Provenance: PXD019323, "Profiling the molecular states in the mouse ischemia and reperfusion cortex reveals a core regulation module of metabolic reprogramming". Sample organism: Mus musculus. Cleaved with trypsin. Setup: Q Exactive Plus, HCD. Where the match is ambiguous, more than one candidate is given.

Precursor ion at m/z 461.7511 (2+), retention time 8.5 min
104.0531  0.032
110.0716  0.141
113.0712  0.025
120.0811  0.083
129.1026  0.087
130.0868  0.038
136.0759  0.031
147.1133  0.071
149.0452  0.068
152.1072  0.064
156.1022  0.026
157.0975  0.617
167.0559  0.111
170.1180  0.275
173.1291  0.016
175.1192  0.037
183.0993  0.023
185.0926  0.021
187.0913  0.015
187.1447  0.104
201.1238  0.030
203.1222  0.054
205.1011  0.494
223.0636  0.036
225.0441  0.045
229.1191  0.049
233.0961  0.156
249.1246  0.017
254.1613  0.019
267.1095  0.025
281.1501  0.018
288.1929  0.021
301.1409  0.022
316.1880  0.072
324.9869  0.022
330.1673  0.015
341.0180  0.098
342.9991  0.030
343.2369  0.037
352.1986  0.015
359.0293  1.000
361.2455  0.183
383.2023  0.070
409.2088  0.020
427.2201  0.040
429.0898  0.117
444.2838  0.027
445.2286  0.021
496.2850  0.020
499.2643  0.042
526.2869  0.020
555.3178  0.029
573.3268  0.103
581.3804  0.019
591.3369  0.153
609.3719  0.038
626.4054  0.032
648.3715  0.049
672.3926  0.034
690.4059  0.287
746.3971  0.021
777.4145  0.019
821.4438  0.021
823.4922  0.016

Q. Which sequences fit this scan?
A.
- TMVETK(hib)K, probability 0.90

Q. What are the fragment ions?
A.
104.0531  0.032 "imm. M"
110.0716  0.141 "?"
113.0712  0.025 "?"
120.0811  0.083 "?"
129.1026  0.087 "y1-H2O"
130.0868  0.038 "y1-NH3"
136.0759  0.031 "?"
147.1133  0.071 "y1"
149.0452  0.068 "?"
152.1072  0.064 "?"
156.1022  0.026 "?"
157.0975  0.617 "?"
167.0559  0.111 "?"
170.1180  0.275 "?"
173.1291  0.016 "?"
175.1192  0.037 "?"
183.0993  0.023 "?"
185.0926  0.021 "?"
187.0913  0.015 "?"
187.1447  0.104 "?"
201.1238  0.030 "?"
203.1222  0.054 "?"
205.1011  0.494 "a2"
223.0636  0.036 "?"
225.0441  0.045 "?"
229.1191  0.049 "?"
233.0961  0.156 "b2"
249.1246  0.017 "?"
254.1613  0.019 "?"
267.1095  0.025 "?"
281.1501  0.018 "?"
288.1929  0.021 "?"
301.1409  0.022 "?"
316.1880  0.072 "?"
324.9869  0.022 "?"
330.1673  0.015 "internal VET"
341.0180  0.098 "?"
342.9991  0.030 "?"
343.2369  0.037 "y2-H2O"
352.1986  0.015 "?"
359.0293  1.000 "?"
361.2455  0.183 "y2"
383.2023  0.070 "?"
409.2088  0.020 "?"
427.2201  0.040 "internal ETK(hib)-H2O"
429.0898  0.117 "?"
444.2838  0.027 "y3-H2O"
445.2286  0.021 "internal ETK(hib)"
496.2850  0.020 "?"
499.2643  0.042 "?"
526.2869  0.020 "?"
555.3178  0.029 "?"
573.3268  0.103 "y4-H2O"
581.3804  0.019 "?"
591.3369  0.153 "y4"
609.3719  0.038 "?"
626.4054  0.032 "?"
648.3715  0.049 "?"
672.3926  0.034 "y5-H2O"
690.4059  0.287 "y5"
746.3971  0.021 "?"
777.4145  0.019 "?"
821.4438  0.021 "y6"
823.4922  0.016 "?"

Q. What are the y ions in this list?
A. y1, y2, y4, y5 and y6.

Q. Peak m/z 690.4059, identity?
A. m/z 690.4059 corresponds to y5, i.e. the last 5 residues (VETKK), charge 1+.

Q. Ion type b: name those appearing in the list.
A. b2.

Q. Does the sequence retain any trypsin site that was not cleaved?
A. No missed cleavages.